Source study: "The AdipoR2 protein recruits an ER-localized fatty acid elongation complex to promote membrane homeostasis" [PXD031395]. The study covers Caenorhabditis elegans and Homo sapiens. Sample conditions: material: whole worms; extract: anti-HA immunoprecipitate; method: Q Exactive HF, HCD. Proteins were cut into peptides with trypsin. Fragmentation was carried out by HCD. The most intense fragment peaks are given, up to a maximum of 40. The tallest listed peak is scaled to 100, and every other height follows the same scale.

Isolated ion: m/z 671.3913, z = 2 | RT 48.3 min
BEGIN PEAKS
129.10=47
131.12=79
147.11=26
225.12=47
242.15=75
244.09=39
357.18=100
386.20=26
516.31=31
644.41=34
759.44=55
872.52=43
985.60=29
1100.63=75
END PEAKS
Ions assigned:
* 147.11 = y1 +K
* 516.31 = y4 +LQQ
* 644.41 = y5 +K
* 759.44 = y6 +D
* 872.52 = y7 +I
* 985.60 = y8 +L
* 1100.63 = y9 +D
* 242.15 = b2 +LQ
* 357.18 = b3 +D
* 129.10 = y1-H2O
* 386.20 = y3-NH3
* 225.12 = b2-NH3
* 244.09 = QD internal
Putative peptide: LQDLIDKLQQK (confident, 99%)
Explained intensity: 89%
Bonds covered: 7 of 10
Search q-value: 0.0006
Source protein: Myosin-4 (unc-54, P02566)
Organism: Caenorhabditis elegans
Precursor neutral mass: 1340.768 Da